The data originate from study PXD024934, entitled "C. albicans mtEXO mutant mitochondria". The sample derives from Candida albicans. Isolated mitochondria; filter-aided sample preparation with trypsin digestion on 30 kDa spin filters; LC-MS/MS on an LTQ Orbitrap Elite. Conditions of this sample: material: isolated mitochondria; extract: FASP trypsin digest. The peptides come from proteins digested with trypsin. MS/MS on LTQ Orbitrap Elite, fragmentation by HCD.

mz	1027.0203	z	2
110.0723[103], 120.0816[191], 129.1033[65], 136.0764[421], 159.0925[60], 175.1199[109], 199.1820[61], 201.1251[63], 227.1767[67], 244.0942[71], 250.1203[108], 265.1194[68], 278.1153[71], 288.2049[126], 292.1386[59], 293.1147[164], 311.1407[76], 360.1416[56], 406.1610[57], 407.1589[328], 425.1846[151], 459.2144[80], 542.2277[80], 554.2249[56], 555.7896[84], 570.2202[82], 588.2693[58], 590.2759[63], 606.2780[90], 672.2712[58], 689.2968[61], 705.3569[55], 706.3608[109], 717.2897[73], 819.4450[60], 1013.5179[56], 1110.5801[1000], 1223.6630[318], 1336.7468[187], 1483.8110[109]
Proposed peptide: YENYFILPGHIMSAEIR
Estimated confidence: confident
PTMs: none
Molecular formula: C95H141N23O26S
Matched intensity: 85%
Backbone bonds with an ion: 11 of 16
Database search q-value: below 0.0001
Species: Candida albicans
Order not fixed by the main ion series: Y1-E2, G9-H10, M12-E15
Explained peaks:
110.0723[103] [imm. H], 120.0816[191] [imm. F], 129.1033[65] [?], 136.0764[421] [imm. Y], 159.0925[60] [?], 175.1199[109] [y1], 199.1820[61] [int. IL-28], 201.1251[63] [?], 227.1767[67] [int. IL], 244.0942[71] [int. EN], 250.1203[108] [int. NY-28], 265.1194[68] [a2], 278.1153[71] [int. NY], 288.2049[126] [y2], 292.1386[59] [?], 293.1147[164] [b2], 311.1407[76] [int. YF], 360.1416[56] [?], 406.1610[57] [?], 407.1589[328] [b3], 425.1846[151] [int. NYF], 459.2144[80] [?], 542.2277[80] [a4], 554.2249[56] [int. ENYF], 555.7896[84] [y10^2], 570.2202[82] [b4], 588.2693[58] [?], 590.2759[63] [?], 606.2780[90] [?], 672.2712[58] [?], 689.2968[61] [a5], 705.3569[55] [?], 706.3608[109] [y6], 717.2897[73] [b5], 819.4450[60] [y7], 1013.5179[56] [y9], 1110.5801[1000] [y10], 1223.6630[318] [y11], 1336.7468[187] [y12], 1483.8110[109] [y13]